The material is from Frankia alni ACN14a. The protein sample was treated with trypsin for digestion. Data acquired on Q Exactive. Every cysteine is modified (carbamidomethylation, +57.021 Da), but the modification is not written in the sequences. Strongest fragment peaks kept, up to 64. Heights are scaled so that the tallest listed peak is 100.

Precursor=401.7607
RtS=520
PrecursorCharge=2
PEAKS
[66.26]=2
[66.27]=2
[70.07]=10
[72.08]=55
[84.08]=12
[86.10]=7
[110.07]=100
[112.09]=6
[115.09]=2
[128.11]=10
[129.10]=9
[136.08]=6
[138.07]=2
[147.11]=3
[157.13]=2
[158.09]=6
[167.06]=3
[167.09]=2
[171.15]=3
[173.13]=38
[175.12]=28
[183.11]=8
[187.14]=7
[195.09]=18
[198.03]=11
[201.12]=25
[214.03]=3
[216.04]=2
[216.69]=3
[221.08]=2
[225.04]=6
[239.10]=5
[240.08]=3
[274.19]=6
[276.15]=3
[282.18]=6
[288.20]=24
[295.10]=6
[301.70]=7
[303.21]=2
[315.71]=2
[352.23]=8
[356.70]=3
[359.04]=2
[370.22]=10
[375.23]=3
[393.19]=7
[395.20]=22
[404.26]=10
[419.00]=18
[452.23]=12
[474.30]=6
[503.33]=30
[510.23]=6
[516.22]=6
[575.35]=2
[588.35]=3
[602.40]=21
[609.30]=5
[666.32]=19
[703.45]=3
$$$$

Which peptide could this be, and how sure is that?
VTVVTRK - high, 99%

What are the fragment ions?
Imm-V 72.08; a2 173.13; y4 503.33; b2 201.12; y5 602.40; Imm-K-NH3 84.08; y3 404.26; y1-H2O 129.10; y6++ 352.23; b2-H2O 183.11; y5++ 301.70; Imm-R-NH3 112.09; b3-H2O 282.18; y1 147.11; y6 703.45; y2 303.21
Probably mixed in: HGVDGYR (2+), giving y1 175.12; b2 195.09; y3 395.20; y4 510.23; y5 609.30; y6 666.32